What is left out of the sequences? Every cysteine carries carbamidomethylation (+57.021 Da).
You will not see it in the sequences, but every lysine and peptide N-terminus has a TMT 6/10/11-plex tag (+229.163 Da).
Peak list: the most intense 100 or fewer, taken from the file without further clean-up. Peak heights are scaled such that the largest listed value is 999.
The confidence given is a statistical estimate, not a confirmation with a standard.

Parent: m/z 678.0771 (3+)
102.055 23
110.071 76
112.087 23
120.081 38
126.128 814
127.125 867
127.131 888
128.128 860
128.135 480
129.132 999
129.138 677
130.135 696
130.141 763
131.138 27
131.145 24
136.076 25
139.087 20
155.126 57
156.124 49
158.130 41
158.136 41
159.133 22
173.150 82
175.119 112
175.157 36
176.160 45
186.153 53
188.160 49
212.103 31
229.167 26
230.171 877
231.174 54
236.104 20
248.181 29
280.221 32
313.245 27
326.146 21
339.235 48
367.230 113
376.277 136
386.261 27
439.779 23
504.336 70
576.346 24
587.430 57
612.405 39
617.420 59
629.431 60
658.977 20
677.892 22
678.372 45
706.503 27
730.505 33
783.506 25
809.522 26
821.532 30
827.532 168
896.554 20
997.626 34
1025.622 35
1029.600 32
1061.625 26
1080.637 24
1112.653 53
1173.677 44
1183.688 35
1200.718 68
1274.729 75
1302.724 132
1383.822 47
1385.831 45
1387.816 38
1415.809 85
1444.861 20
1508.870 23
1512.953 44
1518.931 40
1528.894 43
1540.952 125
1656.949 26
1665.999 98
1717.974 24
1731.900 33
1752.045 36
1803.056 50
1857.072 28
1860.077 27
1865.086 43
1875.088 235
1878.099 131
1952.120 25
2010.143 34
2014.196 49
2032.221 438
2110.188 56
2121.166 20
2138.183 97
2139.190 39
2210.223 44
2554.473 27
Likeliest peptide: HFSKTNELLQK
Probability correct: 99%
Modifications: only the fixed ones; Elemental formula: C84[13C]12H157N20[15N]3O24; Calculated monoisotopic mass: 2031.2085 Da; Intensity explained: 76%; Bond coverage: 7 of 10; From protein: Uracil-DNA glycosylase (UNG, P13051); Protein positions: 292-302; Species: Homo sapiens; Residues the ladder does not order: S3-N6
Fragment matches:
129.132	tag reporter
127.131	tag reporter
230.171	tag ion
127.125	tag reporter
128.128	tag reporter
126.128	tag reporter
130.141	tag reporter
130.135	tag reporter
129.138	tag reporter
128.135	tag reporter
2032.221	p
376.277	y1
1302.724	b7
367.230	b1
1665.999	y10
1415.809	b8
110.071	imm. H
1274.729	a7
504.336	y2
617.420	y3
231.174	tag ion M+1
339.235	a1
1173.677	b6
1528.894	b9
1518.931	y9
120.081	imm. F
1387.816	a8
730.505	y4
131.138	tag reporter
1656.949	b10
131.145	tag reporter
102.055	imm. E

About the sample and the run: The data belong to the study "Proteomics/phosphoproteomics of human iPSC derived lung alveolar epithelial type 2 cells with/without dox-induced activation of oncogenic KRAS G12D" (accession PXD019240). This one is from Homo sapiens. Experimental condition: strain: iPSC line with NKX2-1 GFP and SFTPC tdTomato reporters; material: iPSC-derived alveolar epithelial type 2 cells; genotype: doxycycline-inducible KRAS G12D in AAVS1; extract: whole proteome; tmt mix: doxycycline vs vehicle. Proteolysis: trypsin. MS instrument: Q Exactive HF-X. Fragments with a clear isotope pattern were recalculated as singly charged ions.